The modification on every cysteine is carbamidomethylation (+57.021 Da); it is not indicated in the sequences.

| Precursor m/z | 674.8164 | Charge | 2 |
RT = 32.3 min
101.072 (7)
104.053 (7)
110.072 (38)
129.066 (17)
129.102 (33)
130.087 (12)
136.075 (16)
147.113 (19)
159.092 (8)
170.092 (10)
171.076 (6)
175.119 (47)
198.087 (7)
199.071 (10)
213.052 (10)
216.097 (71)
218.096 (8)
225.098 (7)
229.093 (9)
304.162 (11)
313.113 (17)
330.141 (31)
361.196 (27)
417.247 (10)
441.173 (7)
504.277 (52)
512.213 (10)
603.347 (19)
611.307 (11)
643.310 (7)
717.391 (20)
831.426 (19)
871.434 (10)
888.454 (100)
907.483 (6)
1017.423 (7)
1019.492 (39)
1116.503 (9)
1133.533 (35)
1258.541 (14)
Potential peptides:
- TNNMGNNVSLER (prob. 99%)
Modified residues: none; Chemical formula: C52H89N19O21S; Matched intensity: 65%; Cleavages seen: 10 of 11; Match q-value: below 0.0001; Protein: Large ribosomal subunit protein eL22 (DPMN_129218, A0A9D4K0B8); Species: Dreissena polymorpha; Precursor neutral mass: 1347.618 Da; Order taken from the database: T1-N2
Identified fragments:
101.072 (7) = unassigned
104.053 (7) = Imm-M
110.072 (38) = unassigned
129.066 (17) = unassigned
129.102 (33) = unassigned
130.087 (12) = unassigned
136.075 (16) = unassigned
147.113 (19) = unassigned
159.092 (8) = unassigned
170.092 (10) = unassigned
171.076 (6) = unassigned
175.119 (47) = y1
198.087 (7) = b2-18
199.071 (10) = b2-17
213.052 (10) = unassigned
216.097 (71) = b2
218.096 (8) = unassigned
225.098 (7) = unassigned
229.093 (9) = internal-NN
304.162 (11) = y2
313.113 (17) = b3-17
330.141 (31) = b3
361.196 (27) = unassigned
417.247 (10) = y3
441.173 (7) = unassigned
504.277 (52) = y4
512.213 (10) = unassigned
603.347 (19) = y5
611.307 (11) = unassigned
643.310 (7) = unassigned
717.391 (20) = y6
831.426 (19) = y7
871.434 (10) = y8-17
888.454 (100) = y8
907.483 (6) = unassigned
1017.423 (7) = unassigned
1019.492 (39) = y9
1116.503 (9) = y10-17
1133.533 (35) = y10
1258.541 (14) = unassigned

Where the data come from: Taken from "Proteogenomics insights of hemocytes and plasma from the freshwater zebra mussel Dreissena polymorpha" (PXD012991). This sample is of Dreissena polymorpha origin. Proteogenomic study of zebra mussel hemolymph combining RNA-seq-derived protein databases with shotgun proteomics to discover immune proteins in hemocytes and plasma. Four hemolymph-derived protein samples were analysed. Proteolysis was carried out with trypsin. The experiment used Q Exactive as its mass spectrometer.